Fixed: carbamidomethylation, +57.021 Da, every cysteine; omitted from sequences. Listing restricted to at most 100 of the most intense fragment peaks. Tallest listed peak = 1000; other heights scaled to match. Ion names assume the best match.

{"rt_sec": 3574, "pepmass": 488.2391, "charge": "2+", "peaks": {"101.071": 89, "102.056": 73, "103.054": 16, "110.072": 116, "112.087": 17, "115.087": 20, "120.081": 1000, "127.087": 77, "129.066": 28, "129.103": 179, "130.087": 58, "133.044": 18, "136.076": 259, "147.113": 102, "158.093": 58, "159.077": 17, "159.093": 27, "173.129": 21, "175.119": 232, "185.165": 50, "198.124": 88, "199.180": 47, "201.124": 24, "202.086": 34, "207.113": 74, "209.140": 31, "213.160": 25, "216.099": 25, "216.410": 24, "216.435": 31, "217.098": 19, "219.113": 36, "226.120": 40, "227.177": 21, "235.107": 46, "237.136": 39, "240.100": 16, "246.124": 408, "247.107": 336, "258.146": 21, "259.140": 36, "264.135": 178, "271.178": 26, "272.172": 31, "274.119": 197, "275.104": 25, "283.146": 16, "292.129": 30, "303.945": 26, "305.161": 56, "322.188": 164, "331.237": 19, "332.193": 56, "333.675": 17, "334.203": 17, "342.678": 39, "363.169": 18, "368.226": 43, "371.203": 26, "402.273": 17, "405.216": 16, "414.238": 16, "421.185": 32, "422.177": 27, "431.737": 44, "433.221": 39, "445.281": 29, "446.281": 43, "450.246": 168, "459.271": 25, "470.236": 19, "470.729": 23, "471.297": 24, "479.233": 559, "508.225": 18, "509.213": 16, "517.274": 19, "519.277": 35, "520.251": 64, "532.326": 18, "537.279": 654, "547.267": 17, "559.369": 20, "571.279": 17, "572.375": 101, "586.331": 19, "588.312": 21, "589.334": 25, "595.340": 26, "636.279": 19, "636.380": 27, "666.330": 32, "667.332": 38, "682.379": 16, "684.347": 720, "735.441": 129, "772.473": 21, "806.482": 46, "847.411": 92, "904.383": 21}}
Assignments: [(175.12, "y1"), (322.19, "y2"), (450.25, "y3"), (537.28, "y4"), (684.35, "y5"), (342.68, "y5++"), (847.41, "y6"), (292.13, "b2"), (158.09, "y1-NH3"), (305.16, "y2-NH3"), (433.22, "y3-NH3"), (520.25, "y4-NH3"), (666.33, "y5-H2O"), (333.68, "y5-H2O++"), (274.12, "b2-H2O"), (275.10, "b2-NH3"), (421.19, "b3-H2O"), (636.28, "b5-H2O"), (101.07, "a1"), (264.14, "a2"), (479.23, "p-H2O++"), (207.11, "internal FS-CO"), (216.10, "internal SQ"), (217.10, "internal FS-H2O"), (235.11, "internal FS"), (363.17, "internal FSQ"), (112.09, "R-NH3 immonium"), (120.08, "F immonium"), (136.08, "Y immonium")]
Peptide: QYFSQFR
Confidence: very strong
Theoretical neutral mass: 974.4610 Da
Bonds covered: 6 of 6
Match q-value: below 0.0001
Organism: Mus musculus
Measured neutral mass: 974.464 Da
Residues the ladder does not order: none

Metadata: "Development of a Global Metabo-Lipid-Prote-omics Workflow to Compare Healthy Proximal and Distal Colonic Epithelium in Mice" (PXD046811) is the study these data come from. Material from Mus musculus was analysed. The sample: genotype: wild type; health: healthy. Digestion protease: trypsin. MS/MS on Q Exactive HF-X, fragmentation by HCD.